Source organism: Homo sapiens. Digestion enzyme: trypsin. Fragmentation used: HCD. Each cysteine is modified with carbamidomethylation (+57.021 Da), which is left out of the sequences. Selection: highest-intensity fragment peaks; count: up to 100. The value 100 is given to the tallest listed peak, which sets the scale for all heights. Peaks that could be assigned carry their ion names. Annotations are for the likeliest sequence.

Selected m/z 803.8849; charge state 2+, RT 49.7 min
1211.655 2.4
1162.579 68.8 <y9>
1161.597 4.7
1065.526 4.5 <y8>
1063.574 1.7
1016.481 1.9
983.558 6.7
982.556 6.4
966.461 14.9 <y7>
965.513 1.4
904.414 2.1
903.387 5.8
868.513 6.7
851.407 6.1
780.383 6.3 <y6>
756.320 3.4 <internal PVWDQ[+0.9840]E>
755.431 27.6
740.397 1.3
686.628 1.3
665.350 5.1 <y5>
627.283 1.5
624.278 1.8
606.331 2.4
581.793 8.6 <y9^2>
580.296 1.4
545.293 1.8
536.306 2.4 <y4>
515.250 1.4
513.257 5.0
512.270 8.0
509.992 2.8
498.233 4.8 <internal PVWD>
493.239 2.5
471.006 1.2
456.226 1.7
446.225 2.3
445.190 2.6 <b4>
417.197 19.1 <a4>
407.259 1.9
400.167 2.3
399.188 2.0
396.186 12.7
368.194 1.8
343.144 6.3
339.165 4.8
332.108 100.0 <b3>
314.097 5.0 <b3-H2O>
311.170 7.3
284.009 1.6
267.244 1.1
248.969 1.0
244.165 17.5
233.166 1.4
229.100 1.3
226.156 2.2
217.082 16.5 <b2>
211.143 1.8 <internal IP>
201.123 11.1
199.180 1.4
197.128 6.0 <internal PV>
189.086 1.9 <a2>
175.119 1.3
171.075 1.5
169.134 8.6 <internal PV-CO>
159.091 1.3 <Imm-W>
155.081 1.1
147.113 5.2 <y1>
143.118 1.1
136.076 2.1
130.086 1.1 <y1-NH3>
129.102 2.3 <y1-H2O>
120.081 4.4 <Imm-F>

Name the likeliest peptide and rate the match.
#1 TDDIPVWDQ[+0.9840]EFLK (0.99)

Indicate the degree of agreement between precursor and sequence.
Calculated m/z: 803.8854; error: -0.6 ppm.